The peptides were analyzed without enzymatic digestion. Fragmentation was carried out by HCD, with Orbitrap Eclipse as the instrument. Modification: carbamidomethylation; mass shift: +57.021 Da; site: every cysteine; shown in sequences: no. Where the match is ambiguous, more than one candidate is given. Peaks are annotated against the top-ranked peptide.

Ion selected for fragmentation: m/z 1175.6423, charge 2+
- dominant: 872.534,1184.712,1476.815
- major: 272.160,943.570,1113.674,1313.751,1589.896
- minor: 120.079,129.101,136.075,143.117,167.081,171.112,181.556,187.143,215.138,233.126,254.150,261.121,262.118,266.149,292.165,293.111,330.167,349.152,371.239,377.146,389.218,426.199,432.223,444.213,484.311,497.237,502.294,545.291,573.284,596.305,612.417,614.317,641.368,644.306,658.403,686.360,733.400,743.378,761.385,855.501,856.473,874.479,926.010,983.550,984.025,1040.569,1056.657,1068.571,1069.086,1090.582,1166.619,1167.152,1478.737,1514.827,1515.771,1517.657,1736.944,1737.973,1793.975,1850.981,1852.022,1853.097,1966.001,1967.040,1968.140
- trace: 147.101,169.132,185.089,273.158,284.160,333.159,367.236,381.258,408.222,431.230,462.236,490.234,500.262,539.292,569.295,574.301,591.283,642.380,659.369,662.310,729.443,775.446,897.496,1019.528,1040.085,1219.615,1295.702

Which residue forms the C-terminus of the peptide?
The residue is valine (V).

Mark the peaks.
215.138 [y2] | 371.239 [y3] | 612.417 [y5] | 872.534 [y7] | 943.570 [y8] | 1056.657 [y9] | 1113.674 [y10] | 1184.712 [y11] | 1313.751 [y12] | 1476.815 [y13] | 1589.896 [y14] | 1736.944 [y15] | 1793.975 [y16] | 897.496 [y16^2] | 1850.981 [y17] | 926.010 [y17^2] | 1090.582 [y20^2] | 171.112 [b2] | 272.160 [b3] | 500.262 [b5] | 614.317 [b7] | 761.385 [b8] | 1478.737 [b15] | 1068.571 [b20^2] | 855.501 [y7-NH3] | 254.150 [b3-H2O] | 367.236 [b4-H2O] | 596.305 [b7-H2O] | 743.378 [b8-H2O] | 1019.528 [b10-H2O] | 143.117 [a2] | 1166.619 [precursor-H2O^2] | 233.126 [internal PY-CO] | 261.121 [internal PY] | 262.118 [internal GGF] | 292.165 [internal YK] | 293.111 [internal YE] | 330.167 [internal TLD] | 377.146 [internal DGGF] | 389.218 [internal PYK] | 658.403 [internal PYKLR] | 120.079 [Imm-F] | 136.075 [Imm-Y]

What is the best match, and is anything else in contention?
AVTLDGGFIYEAGLAPYKLRPV - confident, 99%